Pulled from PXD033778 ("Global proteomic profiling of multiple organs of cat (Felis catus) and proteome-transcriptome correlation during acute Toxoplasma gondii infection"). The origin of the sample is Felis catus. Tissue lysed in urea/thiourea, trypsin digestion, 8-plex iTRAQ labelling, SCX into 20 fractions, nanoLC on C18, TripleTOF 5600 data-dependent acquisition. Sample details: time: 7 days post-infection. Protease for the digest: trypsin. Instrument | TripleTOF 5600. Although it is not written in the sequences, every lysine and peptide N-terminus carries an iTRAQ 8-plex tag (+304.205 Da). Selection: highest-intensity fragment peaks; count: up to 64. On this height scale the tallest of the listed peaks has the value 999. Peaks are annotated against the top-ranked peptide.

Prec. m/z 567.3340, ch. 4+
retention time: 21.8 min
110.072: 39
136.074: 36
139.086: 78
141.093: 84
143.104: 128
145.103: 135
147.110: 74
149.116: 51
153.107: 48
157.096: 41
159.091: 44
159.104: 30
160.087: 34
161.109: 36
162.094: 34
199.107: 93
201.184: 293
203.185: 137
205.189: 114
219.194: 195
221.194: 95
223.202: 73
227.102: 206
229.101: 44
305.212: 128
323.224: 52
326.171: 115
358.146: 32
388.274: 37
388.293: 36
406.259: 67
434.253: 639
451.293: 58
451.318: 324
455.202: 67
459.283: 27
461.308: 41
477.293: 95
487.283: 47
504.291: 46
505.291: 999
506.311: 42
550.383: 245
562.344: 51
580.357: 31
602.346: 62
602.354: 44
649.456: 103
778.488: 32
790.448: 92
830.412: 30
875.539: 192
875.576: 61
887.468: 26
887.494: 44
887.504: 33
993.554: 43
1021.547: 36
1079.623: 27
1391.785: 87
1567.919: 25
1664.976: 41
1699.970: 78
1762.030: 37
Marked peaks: 451.32 = y1, 550.38 = y2, 649.46 = y3, 778.49 = y4, 875.54 = y5, 1567.92 = y8, 1664.98 = y9, 1762.03 = y10, 434.25 = b1, 505.29 = b2, 602.35 = b3, 1391.79 = b7, 487.28 = b2-H2O, 406.26 = a1, 477.29 = a2, 199.11 = internal-PE-CO, 227.10 = internal-PE, 229.10 = internal-PM, 326.17 = internal-PEV, 562.34 = internal-EK, 887.49 = internal-PPMEK, 305.21 = whole tag
Top candidate: EAPPMEKPEVVK (firm, 99%)
PTMs: only the fixed ones; Chemical formula: C81[13C]21H172N23[15N]3O28S; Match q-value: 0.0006; Measured neutral mass: 2265.307 Da; Order taken from the database: M5-K7